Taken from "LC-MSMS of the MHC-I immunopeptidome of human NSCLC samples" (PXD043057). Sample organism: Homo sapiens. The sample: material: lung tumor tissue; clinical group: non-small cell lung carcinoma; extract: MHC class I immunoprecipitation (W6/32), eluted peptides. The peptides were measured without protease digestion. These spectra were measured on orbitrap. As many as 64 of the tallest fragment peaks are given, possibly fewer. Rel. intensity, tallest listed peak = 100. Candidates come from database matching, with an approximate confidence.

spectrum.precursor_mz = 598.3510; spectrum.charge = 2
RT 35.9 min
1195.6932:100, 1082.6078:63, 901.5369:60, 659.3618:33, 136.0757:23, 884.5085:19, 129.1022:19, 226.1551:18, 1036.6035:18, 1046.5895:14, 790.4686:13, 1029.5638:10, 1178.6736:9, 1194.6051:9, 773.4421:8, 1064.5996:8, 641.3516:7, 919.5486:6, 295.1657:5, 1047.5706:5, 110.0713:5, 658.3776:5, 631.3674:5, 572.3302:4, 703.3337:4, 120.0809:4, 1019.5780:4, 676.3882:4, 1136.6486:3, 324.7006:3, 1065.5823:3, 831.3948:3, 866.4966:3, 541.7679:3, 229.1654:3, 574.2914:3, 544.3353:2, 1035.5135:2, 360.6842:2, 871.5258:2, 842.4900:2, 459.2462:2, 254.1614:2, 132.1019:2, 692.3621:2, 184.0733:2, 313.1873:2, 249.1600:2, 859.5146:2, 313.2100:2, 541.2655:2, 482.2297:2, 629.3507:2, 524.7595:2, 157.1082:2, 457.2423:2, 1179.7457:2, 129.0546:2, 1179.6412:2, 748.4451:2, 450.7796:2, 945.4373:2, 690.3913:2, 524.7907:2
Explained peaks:
132.10	y1 +I
295.17	y2 +Y
313.21	b2 +RR
676.39	b5 +YLS
773.44	b6 +P
901.54	b7 +K
1064.60	b8 +Y
459.25	b3-NH3
572.33	b4-NH3
658.38	b5-H2O
659.36	b5-NH3
884.51	b7-NH3
1046.59	b8-H2O
1047.57	b8-NH3
1036.60	a8
1195.69	parent
313.19	int(SPK)
136.08	Imm-Y
Putative peptide: RRYLSPKYI (secure, 99%)
Elemental formula: C56H90N16O13; Theoretical neutral mass: 1194.6873 Da; Bond coverage: 5 of 8; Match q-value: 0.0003; Protein: Eukaryotic initiation factor 4A-I (EIF4A1, P60842); Residues: 168-176; Precursor neutral mass: 1194.687 Da; Order not shown by the fragments: Y3-S5